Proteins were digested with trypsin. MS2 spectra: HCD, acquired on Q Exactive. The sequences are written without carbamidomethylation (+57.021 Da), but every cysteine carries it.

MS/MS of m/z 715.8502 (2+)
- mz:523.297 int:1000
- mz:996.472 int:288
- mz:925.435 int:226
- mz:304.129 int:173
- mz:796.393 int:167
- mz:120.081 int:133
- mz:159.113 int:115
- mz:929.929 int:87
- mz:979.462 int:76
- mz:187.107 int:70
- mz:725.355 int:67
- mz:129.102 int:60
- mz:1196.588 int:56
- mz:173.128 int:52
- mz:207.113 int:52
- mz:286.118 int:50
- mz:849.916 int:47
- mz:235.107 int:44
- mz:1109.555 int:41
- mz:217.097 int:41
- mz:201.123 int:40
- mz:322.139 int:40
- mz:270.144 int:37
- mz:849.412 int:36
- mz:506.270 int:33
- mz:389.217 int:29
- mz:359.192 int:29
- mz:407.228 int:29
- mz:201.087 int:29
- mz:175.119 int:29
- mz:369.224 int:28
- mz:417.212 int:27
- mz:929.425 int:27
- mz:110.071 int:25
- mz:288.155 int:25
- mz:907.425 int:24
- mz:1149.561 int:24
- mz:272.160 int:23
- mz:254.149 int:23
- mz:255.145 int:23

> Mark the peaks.
y1 +R 175.119 | y3 +PP 369.224 | y5 +PG 523.297 | y7 +SD 725.355 | y8 +A 796.393 | y9 +E 925.435 | y10 +A 996.472 | y11 +L 1109.555 | y12 +S 1196.588 | b2 +FS 235.107 | b3 +S 322.139 | y2-NH3 255.145 | y9-H2O 907.425 | b2-H2O 217.097 | b3-H2O 304.129 | b4-H2O 417.212 | a2 207.113 | SL-CO internal 173.128 | AE internal 201.087 | SL internal 201.123 | SLA-H2O internal 254.149 | SSL-H2O internal 270.144 | SLA internal 272.160 | SSL internal 288.155 | SSLA internal 359.192 | immonium F 120.081

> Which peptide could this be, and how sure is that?
#1 FSSLAEASDPGPPR | firm, 99%

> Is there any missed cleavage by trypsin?
None.